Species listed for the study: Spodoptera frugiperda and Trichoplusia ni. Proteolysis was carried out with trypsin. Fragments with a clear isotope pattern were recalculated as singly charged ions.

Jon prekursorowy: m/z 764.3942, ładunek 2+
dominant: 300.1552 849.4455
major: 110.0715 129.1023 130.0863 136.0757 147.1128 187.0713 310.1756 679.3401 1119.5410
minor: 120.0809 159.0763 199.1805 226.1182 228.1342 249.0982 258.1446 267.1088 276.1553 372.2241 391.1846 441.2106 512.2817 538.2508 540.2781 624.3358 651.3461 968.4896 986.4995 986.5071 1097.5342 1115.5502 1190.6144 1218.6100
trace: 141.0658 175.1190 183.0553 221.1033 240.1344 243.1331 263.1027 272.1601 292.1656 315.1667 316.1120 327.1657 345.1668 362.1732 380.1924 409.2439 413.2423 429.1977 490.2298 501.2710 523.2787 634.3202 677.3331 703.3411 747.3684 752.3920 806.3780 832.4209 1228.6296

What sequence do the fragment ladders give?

Taking the precursor at m/z 764.3942 with its charge of 2+, we get a neutral mass of 1526.774 Da.

Take water plus a proton (19.018) as the start and read the y series from the C-terminus:
y1 147.1128: +128.0950 = K
y2 310.1756: +163.0628 = Y
y3 409.2439: +99.0683 = V
y5 624.3358: +215.0919 = a gap, perhaps N + T, or Q + S
y6 752.3920: +128.0562 = Q
y7 849.4455: +97.0535 = P
y8 986.5071: +137.0616 = H
y9 1115.5502: +129.0431 = E
y10 1228.6296: +113.0794 = L/I
Mass difference, last y ion to MH+: 299.15 = a gap, perhaps L/I + W

Reading the b ions from the N-terminus, with a proton (1.007) as the start:
b? 187.0713: +186.0640 = a gap, perhaps W, or A + D, or E + G
b? 300.1552: +113.0839 = L/I
b? 413.2423: +113.0871 = L/I
b? 679.3401: +266.0978 = a gap, perhaps E + H
b? 1119.5410: +440.2009 = a stretch that the mass alone does not identify
b? 1218.6100: +99.0690 = V
From the last b ion up to MH+ less water: 291.16 = a gap, perhaps K + Y

Result: {186.0640}LLEHPQ{215.0919}VYK, incomplete where a mass is shown. Each L may be isoleucine.

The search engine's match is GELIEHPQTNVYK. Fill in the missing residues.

The gap of 186.0640 is GE, calculated 186.064.
The gap of 215.0919 is TN, calculated 215.091.
The peptide's calculated mass is 1526.773 Da.

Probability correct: 0.99
Fragment ions: 110.07: Imm-H; 129.10: y1-H2O; 130.09: y1-NH3; 136.08: Imm-Y; 147.11: y1; 159.08: a2; 187.07: b2; 226.12: internal PQ; 243.13: internal EL; 249.10: internal EH-H2O; 267.11: internal EH; 272.16: a3; 292.17: y2-H2O; 300.16: b3; 310.18: y2; 315.17: internal TNV; 327.17: internal PQT; 380.19: internal IEH; 409.24: y3; 413.24: b4; 441.21: internal PQTN; 540.28: internal PQTNV; 624.34: y5; 651.35: a6; 679.34: b6; 703.34: internal PQTNVY; 752.39: y6; 832.42: y7-NH3; 849.45: y7; 968.49: y8-H2O; 986.51: y8; 1097.53: y9-H2O; 1115.55: y9; 1119.54: b10; 1190.61: a11; 1218.61: b11; 1228.63: y10